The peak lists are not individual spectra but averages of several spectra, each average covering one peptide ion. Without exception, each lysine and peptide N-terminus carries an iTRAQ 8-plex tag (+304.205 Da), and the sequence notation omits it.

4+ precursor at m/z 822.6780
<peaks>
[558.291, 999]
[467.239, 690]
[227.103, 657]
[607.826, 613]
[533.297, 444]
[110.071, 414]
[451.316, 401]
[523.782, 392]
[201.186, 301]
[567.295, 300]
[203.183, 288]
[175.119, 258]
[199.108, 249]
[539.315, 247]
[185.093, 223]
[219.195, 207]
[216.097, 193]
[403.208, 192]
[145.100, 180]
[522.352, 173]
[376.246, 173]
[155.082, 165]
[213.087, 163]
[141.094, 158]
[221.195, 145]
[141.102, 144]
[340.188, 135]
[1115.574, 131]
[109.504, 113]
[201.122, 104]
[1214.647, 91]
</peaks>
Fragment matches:
558.291 b7-H2O²⁺
467.239 b5²⁺
227.103 int PE
607.826 b8-H2O²⁺
110.071 Imm-H
451.316 y1
523.782 b6²⁺
567.295 b7²⁺
199.108 int PE-CO
539.315 b2
216.097 int TN
403.208 b4²⁺
522.352 y2
376.246 b1
340.188 int PEI
1115.574 b7-H2O
201.122 int LS
1214.647 b8-H2O
Putative IDs:
  AYHEQLSVPEITNAVFEPASM(+15.99)MAK | 0.55
  AYHEQLSVPEITNAVFEPASMM(+15.99)AK | 0.35

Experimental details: The sample derives from Arabidopsis thaliana. Peptides were fragmented with HCD.